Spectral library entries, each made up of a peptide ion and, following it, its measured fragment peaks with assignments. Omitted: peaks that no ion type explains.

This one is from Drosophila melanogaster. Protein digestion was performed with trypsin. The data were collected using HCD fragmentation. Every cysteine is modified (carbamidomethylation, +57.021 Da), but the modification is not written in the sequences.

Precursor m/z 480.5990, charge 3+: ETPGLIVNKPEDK
102.056 24 a1
129.103 100 y1-18
130.087 66 y1-17
147.113 78 y1
203.104 23 a2
213.088 20 b2-18
262.141 20 y2
403.901 21 y11^3
488.237 51 y4
605.349 24 y11^2
646.873 21 y12-18^2
730.371 25 y6
829.445 37 y7
942.524 14 y8
Confidence: 99%

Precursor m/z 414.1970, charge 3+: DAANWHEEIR
102.056 5 immonium E
110.072 30 immonium H
115.087 8 internal AA-28
143.082 5 internal AA
158.093 6 y1-17
159.077 100 a2
159.092 41 immonium W
169.062 10 b2-18
175.120 31 y1
186.088 11 internal AN
187.072 37 b2
288.204 42 y2
342.178 22 y5^2
417.247 13 y3
426.705 14 y6-17^2
435.219 14 y6^2
492.239 10 y7^2
519.246 5 y8-17^2
527.760 19 y8^2
546.291 47 y4
683.350 66 y5
869.432 17 y6
Confidence: 99%

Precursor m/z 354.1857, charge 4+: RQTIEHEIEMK
102.056 28 immonium E
104.054 35 immonium M
110.072 50 immonium H
112.088 19 immonium R-17
129.103 98 y1-18
130.087 59 y1-17
147.113 100 y1
268.142 18 b2-17
278.154 42 y2
285.168 50 b2
358.221 12 a3
368.204 11 b3-18
369.188 10 b3-17
378.143 18 internal EHE-18
386.215 30 b3
389.187 19 y3-18
396.153 9 internal EHE
407.197 9 y3
449.212 17 y7-18^2
509.237 12 internal IEHE
520.282 13 y4
610.333 8 b5-18
649.326 20 y5
786.383 8 y6
Confidence: 99%